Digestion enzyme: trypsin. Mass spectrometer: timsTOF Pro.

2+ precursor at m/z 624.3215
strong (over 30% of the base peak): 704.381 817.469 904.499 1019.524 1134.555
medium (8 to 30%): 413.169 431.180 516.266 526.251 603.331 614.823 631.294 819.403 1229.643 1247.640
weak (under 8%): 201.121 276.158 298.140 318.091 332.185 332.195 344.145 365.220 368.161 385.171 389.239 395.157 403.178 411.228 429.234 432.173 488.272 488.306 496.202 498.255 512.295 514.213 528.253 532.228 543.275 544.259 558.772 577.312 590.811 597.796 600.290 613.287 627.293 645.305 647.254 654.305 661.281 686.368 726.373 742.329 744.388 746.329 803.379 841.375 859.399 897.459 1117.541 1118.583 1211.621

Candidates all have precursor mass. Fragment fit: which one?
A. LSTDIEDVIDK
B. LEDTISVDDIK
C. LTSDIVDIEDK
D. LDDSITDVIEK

D, i.e. LDDSITDVIEK.

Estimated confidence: 99%
Fragment matches: 201.121 -> a2 | 276.158 -> y2 | 318.091 -> int(DDS) | 344.145 -> b3 | 389.239 -> y3 | 413.169 -> b4-H2O | 429.234 -> int(ITDV) | 431.180 -> b4 | 488.306 -> y4 | 516.266 -> a5 | 526.251 -> b5-H2O | 544.259 -> b5 | 558.772 -> y10-H2O^2 | 603.331 -> y5 | 627.293 -> b6-H2O | 645.305 -> b6 | 686.368 -> y6-H2O | 704.381 -> y6 | 742.329 -> b7-H2O | 817.469 -> y7 | 859.399 -> b8 | 904.499 -> y8 | 1019.524 -> y9 | 1117.541 -> y10-NH3 | 1134.555 -> y10 | 1247.640 -> p
Looks chimeric with: QVSIDQMLQGK/2 at m/z 623.82, with 332.195 -> y3 | 543.275 -> b5 | 819.403 -> y7 | 1118.583 -> y10